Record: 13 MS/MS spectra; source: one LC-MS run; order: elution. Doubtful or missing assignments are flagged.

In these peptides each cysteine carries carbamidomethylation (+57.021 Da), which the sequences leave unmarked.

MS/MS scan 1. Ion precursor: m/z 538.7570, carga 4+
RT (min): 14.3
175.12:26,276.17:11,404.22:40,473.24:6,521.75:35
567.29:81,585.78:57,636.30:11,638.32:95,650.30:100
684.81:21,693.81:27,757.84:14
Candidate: REEQEVRN[Deamidated]GAESQAYQTR
P(correct): 0.90
Close rivals: REEQ[Deamidated]EVRNGAESQAYQTR - 0.10
The fragments leave the site open.
PTMs: deamidation on N8 | Chemical formula: C86H138N30O35 | Precursor error: +2.2 ppm | Backbone bonds with an ion: 9 of 17
Annotated peaks (first sequence):
175.12: y1
276.17: y2
404.22: y3
567.29: y4
638.32: y5
521.75: b8(2+)
585.78: b10(2+)
650.30: b11(2+)
693.81: b12(2+)
757.84: b13(2+)
684.81: b12-H2O(2+)

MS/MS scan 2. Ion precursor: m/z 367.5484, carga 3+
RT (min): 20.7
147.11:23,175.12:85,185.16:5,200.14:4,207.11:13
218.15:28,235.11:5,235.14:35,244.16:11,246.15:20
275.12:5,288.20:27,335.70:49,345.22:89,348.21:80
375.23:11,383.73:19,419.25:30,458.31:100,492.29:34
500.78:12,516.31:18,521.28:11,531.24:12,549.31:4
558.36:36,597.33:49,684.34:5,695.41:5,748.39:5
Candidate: VYAAHGLAVAK as its M+1 isotope
P(correct): 0.99
PTMs: none | Chemical formula: C51H82N14O13 | Backbone bonds with an ion: 7 of 10
Annotated peaks:
147.11: y1
218.15: y2
558.36: y6
695.41: y7
348.21: y7(2+)
383.73: y8(2+)
419.25: y9(2+)
500.78: y10(2+)
200.14: y2-H2O
235.14: a2

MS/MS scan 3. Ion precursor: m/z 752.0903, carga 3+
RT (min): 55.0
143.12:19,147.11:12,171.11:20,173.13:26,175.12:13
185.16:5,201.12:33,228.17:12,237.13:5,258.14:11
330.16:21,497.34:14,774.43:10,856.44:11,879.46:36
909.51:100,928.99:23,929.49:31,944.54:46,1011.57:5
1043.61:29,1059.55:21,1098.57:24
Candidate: GIVKVN[Deamidated]DEIEIVGIKEEIQK
P(correct): 0.85
PTMs: deamidation on N6 | Chemical formula: C100H172N24O34 | Precursor error: +1.0 ppm | Backbone bonds with an ion: 9 of 19
Annotated peaks:
147.11: y1
774.43: y6
944.54: y8
1043.61: y9
879.46: y15(2+)
928.99: y16(2+)
171.11: b2
497.34: b5
856.44: b8
1098.57: b10
258.14: y2-NH3
143.12: a2
228.17: int. VK
929.49: y16(2+)+i

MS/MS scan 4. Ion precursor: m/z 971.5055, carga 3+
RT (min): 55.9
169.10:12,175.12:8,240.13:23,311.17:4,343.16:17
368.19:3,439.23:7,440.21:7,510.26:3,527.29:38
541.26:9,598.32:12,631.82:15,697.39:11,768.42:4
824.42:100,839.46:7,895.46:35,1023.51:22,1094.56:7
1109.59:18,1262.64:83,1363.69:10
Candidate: QDVLAAAAAAQAPTVAEAPAAQAPAEPTGPR as its M+1 isotope
P(correct): 0.90
PTMs: none | Chemical formula: C125H203N37O43 | Backbone bonds with an ion: 8 of 30
Annotated peaks:
175.12: y1
824.42: y8
895.46: y9
1023.51: y10
1094.56: y11
1262.64: y13
631.82: y13(2+)
343.16: b3
598.32: b6
169.10: int. AP
240.13: int. APA
311.17: int. APAA
368.19: int. AQAP
439.23: int. PAAQA

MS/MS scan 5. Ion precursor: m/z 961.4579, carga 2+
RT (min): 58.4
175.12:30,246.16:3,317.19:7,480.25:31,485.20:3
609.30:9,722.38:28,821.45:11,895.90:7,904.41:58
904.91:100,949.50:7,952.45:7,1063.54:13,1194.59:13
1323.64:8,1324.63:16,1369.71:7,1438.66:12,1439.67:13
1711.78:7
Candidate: IPGSQDEMNQVLEYAAR as its M+1 isotope
P(correct): 0.98
PTMs: none | Chemical formula: C81H129N23O29S | Backbone bonds with an ion: 13 of 16
Annotated peaks:
175.12: y1
246.16: y2
317.19: y3
480.25: y4
609.30: y5
722.38: y6
821.45: y7
949.50: y8
1063.54: y9
1194.59: y10
1323.64: y11
1438.66: y12
904.41: y16(2+)
895.90: y16-NH3(2+)
952.45: p-NH3(2+)
485.20: int. PGSQD
904.91: y16(2+)+i
1324.63: y11+i
1439.67: y12+i

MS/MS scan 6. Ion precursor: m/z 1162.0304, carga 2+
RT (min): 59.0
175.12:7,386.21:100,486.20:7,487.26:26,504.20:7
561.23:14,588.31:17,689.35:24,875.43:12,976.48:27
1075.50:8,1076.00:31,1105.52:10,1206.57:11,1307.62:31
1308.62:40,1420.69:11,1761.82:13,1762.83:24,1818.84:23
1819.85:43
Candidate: GDPSFGPEDITTETWTTTPGGR as its M+1 isotope
P(correct): 0.99
PTMs: none | Chemical formula: C100H148N26O38 | Backbone bonds with an ion: 14 of 21
Annotated peaks:
175.12: y1
386.21: y4
487.26: y5
588.31: y6
689.35: y7
875.43: y8
976.48: y9
1105.52: y10
1206.57: y11
1307.62: y12
1420.69: y13
1761.82: y16
1818.84: y17
1075.50: y20(2+)
504.20: b5
561.23: b6
486.20: b5-H2O
1076.00: y20(2+)+i
1308.62: y12+i
1762.83: y16+i
1819.85: y17+i

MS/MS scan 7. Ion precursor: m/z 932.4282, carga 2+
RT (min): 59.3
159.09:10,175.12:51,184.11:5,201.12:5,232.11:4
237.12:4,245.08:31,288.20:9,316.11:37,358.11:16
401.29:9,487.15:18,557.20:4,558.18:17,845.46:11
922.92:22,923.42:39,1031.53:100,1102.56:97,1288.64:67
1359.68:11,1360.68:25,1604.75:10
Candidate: QMDEAWAGENCGLLLR as its M+1 isotope
P(correct): 0.98
PTMs: only the fixed ones | Chemical formula: C78H123N23O26S2 | Backbone bonds with an ion: 8 of 15
Annotated peaks:
175.12: y1
288.20: y2
401.29: y3
845.46: y7
1031.53: y9
1102.56: y10
1288.64: y11
1359.68: y12
358.11: b3-NH3
487.15: b4-NH3
557.20: b5-H2O
558.18: b5-NH3
232.11: a2
922.92: p-H2O(2+)
923.42: p-NH3(2+)
245.08: int. DE
316.11: int. DEA
159.09: immonium W
1360.68: y12+i

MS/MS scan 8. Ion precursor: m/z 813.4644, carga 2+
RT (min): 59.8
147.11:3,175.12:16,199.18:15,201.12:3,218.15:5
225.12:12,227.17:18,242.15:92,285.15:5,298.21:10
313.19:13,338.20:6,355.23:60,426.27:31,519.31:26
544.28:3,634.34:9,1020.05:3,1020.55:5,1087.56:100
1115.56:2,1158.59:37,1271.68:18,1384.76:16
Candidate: IQLLAPLNEN[Deamidated]STIAK
P(correct): 0.95
PTMs: deamidation on N10 | Chemical formula: C72H124N18O24 | Precursor error: +6.6 ppm | Backbone bonds with an ion: 8 of 14
Annotated peaks:
147.11: y1
218.15: y2
519.31: y5
634.34: y6
1087.56: y10
544.28: y10(2+)
1158.59: y11
1271.68: y12
1384.76: y13
242.15: b2
355.23: b3
201.12: y2-NH3
225.12: b2-NH3
338.20: b3-NH3
199.18: int. LL-CO
227.17: int. LL
298.21: int. LLA
426.27: int. QLLA

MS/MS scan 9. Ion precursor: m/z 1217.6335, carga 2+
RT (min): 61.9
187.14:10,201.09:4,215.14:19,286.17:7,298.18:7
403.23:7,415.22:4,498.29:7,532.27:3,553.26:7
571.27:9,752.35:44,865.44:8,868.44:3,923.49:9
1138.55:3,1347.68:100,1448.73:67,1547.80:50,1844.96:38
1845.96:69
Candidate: TLAESSPSIVTPLNSAIGYENAAK as its M+1 isotope
P(correct): 0.90
PTMs: none | Chemical formula: C106H173N27O38 | Backbone bonds with an ion: 11 of 23
Annotated peaks:
403.23: y4
532.27: y5
752.35: y7
865.44: y8
1347.68: y13
1448.73: y14
1547.80: y15
1844.96: y18
215.14: b2
286.17: b3
415.22: b4
571.27: b6-H2O
868.44: b9-H2O
187.14: a2
201.09: int. AE
298.18: int. PSI
498.29: int. PSIVT
1845.96: y18+i

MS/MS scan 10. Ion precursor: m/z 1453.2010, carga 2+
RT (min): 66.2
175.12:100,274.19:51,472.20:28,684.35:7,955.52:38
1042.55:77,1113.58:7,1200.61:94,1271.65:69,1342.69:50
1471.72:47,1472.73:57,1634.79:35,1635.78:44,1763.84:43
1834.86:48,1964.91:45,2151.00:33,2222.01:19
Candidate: VLADGEVAWEAEYEAASASGPEGLVEVR as its M+1 isotope
P(correct): 0.90
PTMs: none | Chemical formula: C127H194N32O46 | Backbone bonds with an ion: 13 of 27
Annotated peaks:
175.12: y1
274.19: y2
955.52: y9
1042.55: y10
1113.58: y11
1200.61: y12
1271.65: y13
1342.69: y14
1471.72: y15
1634.79: y16
1763.84: y17
1834.86: y18
684.35: b7
1472.73: y15+i
1635.78: y16+i

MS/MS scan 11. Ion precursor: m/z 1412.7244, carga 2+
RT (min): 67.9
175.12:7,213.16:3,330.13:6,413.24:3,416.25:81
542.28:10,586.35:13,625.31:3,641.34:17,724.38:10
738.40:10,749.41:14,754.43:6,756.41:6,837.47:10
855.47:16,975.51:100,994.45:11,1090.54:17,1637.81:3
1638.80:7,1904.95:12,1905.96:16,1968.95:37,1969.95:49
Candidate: VLVAEELTPYASSM[Oxidation]LLDPEYGLPATK as its M+1 isotope
P(correct): 0.80
Close rivals: VLVAEELTP[Oxidation]YASSMLLDPEYGLPATK as its M+1 isotope - 0.10
The fragments leave the site open.
Annotated peaks (first sequence):
416.25: y4
586.35: y6
749.41: y7
975.51: y9
1090.54: y10
1637.81: y15
1968.95: y18
213.16: b2
641.34: b6
754.43: b7
855.47: b8
1904.95: y18-CH4SO
837.47: b8-H2O
330.13: int. AEE
413.24: int. LVAE
1638.80: y15+i
1905.96: y18-CH4SO+i
1969.95: y18+i

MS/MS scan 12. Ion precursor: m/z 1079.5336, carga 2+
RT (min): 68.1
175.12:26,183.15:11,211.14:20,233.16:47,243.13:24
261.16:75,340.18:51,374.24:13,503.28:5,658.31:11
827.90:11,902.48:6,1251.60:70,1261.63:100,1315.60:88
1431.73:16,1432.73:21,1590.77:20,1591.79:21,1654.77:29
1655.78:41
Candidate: FIIEPLEP[Oxidation]GFGYTLGNSMR as its M+1 isotope
P(correct): 0.75
Close rivals: FIIEPLEPGFGYTLGNSM[Oxidation]R as its M+1 isotope - 0.10
The fragments leave the site open.
Annotated peaks (first sequence):
175.12: y1
1315.60: y12
658.31: y12(2+)
1654.77: y15
827.90: y15(2+)
261.16: b2
374.24: b3
503.28: b4
233.16: a2
183.15: int. PL-CO
211.14: int. PL
243.13: int. IE
340.18: int. IEP
1655.78: y15+i

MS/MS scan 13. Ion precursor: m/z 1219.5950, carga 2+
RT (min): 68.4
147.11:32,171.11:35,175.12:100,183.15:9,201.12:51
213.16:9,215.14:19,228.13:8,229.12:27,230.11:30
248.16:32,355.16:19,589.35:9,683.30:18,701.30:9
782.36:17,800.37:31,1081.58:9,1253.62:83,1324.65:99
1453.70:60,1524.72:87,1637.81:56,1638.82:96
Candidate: AVTQGDEVLAEAGDYLTDELVTK as its M+1 isotope
P(correct): 0.90
PTMs: none | Chemical formula: C105H169N25O41 | Backbone bonds with an ion: 11 of 22
Annotated peaks:
147.11: y1
248.16: y2
589.35: y5
1081.58: y9
1253.62: y11
1324.65: y12
1453.70: y13
1524.72: y14
1637.81: y15
171.11: b2
701.30: b7
800.37: b8
683.30: b7-H2O
782.36: b8-H2O
201.12: int. VT
213.16: int. VL
215.14: int. LT
229.12: int. EV
230.11: int. TQ
1638.82: y15+i

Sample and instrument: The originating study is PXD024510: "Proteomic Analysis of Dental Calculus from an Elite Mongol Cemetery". Experimental condition: organism: Homo sapiens; material: dental calculus (archaeological); extract: SP3 protein extraction, trypsin digest. For digestion, trypsin was used. Spectra were acquired on Q Exactive.